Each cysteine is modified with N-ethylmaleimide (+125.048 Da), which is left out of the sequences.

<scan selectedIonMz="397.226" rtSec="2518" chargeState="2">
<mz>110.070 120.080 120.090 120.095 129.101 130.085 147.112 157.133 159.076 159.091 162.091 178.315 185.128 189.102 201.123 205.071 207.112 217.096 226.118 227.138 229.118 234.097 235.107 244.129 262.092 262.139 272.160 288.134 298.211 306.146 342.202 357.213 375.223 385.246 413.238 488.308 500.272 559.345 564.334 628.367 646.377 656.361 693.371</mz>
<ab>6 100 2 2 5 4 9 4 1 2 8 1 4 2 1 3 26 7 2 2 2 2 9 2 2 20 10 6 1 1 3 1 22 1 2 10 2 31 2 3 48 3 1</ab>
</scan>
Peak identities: [(147.112, "y(1)"), (262.139, "y(2)"), (375.223, "y(3)"), (488.308, "y(4)"), (559.345, "y(5)"), (646.377, "y(6)"), (235.107, "b(2)"), (306.146, "b(3)"), (129.101, "y(1)-H2O"), (130.085, "y(1)-NH3"), (244.129, "y(2)-H2O"), (357.213, "y(3)-H2O"), (628.367, "y(6)-H2O"), (217.096, "b(2)-H2O"), (288.134, "b(3)-H2O"), (207.112, "a(2)"), (157.133, "int AI-CO"), (159.076, "int SA"), (185.128, "int AI"), (201.123, "int LD-CO"), (229.118, "int LD"), (272.160, "int SAI"), (298.211, "int AIL"), (342.202, "int ILD"), (385.246, "int SAIL"), (413.238, "int AILD"), (120.080, "immonium F")]
Candidates:
* FSAILDK: 0.99
Modifications: none | Calculated monoisotopic mass: 792.4382 Da | Stretches of unproven order: none

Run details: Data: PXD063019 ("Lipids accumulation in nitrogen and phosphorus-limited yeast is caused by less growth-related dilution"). The study's record names Yarrowia lipolytica and Rhodotorula toruloides. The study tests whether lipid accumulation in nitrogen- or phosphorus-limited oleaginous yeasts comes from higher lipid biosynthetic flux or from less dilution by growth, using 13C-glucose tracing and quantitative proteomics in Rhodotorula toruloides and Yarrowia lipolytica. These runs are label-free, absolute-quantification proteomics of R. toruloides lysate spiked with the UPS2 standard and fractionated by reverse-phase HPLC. Recorded for this sample: strain: IFO0880; material: cells; method: label-free data-dependent acquisition, Orbitrap Fusion Lumos. The peptides result from digestion with trypsin. Acquired with HCD fragmentation.